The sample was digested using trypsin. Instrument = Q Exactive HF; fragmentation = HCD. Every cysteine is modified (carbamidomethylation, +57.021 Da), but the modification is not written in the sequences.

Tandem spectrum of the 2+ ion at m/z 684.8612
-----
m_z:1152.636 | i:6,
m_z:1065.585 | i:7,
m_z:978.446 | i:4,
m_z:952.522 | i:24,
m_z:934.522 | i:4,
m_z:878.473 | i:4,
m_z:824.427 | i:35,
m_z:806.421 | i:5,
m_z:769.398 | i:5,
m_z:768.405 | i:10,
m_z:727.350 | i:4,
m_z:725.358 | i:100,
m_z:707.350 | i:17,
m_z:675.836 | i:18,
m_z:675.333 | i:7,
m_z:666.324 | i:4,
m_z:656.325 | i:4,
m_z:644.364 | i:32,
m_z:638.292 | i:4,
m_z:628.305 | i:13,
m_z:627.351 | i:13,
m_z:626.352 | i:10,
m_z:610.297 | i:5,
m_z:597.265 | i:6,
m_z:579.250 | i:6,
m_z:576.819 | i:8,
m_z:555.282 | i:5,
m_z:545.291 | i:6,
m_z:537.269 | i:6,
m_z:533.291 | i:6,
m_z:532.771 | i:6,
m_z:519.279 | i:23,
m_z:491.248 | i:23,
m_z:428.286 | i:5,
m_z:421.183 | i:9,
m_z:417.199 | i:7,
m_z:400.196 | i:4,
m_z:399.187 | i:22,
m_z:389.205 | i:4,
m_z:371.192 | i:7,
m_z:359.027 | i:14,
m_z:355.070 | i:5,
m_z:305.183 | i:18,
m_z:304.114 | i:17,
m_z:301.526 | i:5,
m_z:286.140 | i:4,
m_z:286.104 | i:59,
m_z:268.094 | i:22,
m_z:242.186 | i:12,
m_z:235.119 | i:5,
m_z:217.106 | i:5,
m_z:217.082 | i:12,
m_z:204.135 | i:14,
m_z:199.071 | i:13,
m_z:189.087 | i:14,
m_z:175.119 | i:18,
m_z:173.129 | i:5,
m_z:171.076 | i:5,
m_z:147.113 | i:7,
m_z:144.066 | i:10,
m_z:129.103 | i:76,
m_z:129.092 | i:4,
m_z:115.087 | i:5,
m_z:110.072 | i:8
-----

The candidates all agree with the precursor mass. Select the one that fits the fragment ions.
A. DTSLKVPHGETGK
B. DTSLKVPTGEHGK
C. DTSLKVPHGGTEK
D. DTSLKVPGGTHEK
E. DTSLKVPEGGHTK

A (DTSLKVPHGETGK).

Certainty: 0.99
Marked peaks: 110.072: imm. H, 129.103: y1-H2O, 147.113: y1, 189.087: a2, 199.071: b2-H2O, 204.135: y2, 217.082: b2, 235.119: internal PH, 242.186: internal LK, 286.104: b3-H2O, 304.114: b3, 305.183: y3, 389.205: a4, 399.187: b4-H2O, 417.199: b4, 421.183: internal PHGE, 428.286: internal SLKV, 491.248: y5, 532.771: b10(2+), 545.291: b5, 576.819: y11(2+), 579.250: internal PHGETG, 610.297: y6-H2O, 626.352: b6-H2O, 627.351: y12(2+), 628.305: y6, 644.364: b6, 707.350: y7-H2O, 725.358: y7, 806.421: y8-H2O, 824.427: y8, 878.473: b8, 934.522: y9-H2O, 952.522: y9, 1152.636: y11